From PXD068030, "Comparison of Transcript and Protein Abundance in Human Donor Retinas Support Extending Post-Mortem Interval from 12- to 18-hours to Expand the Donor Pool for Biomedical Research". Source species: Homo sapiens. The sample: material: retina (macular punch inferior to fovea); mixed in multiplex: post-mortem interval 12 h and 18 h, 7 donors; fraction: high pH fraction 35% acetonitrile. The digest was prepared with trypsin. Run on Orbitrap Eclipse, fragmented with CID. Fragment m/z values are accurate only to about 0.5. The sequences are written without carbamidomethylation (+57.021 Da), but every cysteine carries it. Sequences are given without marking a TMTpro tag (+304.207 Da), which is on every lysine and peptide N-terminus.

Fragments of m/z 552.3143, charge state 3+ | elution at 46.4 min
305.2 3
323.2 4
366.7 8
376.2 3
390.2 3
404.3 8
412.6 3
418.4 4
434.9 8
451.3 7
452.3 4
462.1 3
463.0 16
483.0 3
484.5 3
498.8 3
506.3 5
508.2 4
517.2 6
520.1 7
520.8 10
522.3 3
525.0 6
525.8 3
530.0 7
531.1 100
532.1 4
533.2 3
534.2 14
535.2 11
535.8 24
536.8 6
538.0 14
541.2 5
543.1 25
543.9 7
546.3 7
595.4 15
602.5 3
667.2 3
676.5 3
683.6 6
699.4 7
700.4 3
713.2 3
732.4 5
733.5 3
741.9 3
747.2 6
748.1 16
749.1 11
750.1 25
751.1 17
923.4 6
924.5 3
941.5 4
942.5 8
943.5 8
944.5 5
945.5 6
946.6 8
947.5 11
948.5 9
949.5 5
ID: IMM(+15.99)QVHGSK [low, 55%]; IM(+15.99)MQVHGSK [low, 40%]
Protein's organism: Homo sapiens; Observed mass: 1653.921 Da
Ions assigned, taking the likeliest candidate: b_6++ at 531.1, y_3+ at 595.4, y_4++ at 366.7, y_1+ at 451.3, b_5+ at 923.4, y_4+ at 732.4, b_1+ at 418.4, a_1+ at 390.2, b_5+ isotope at 924.5, y_4+ isotope at 733.5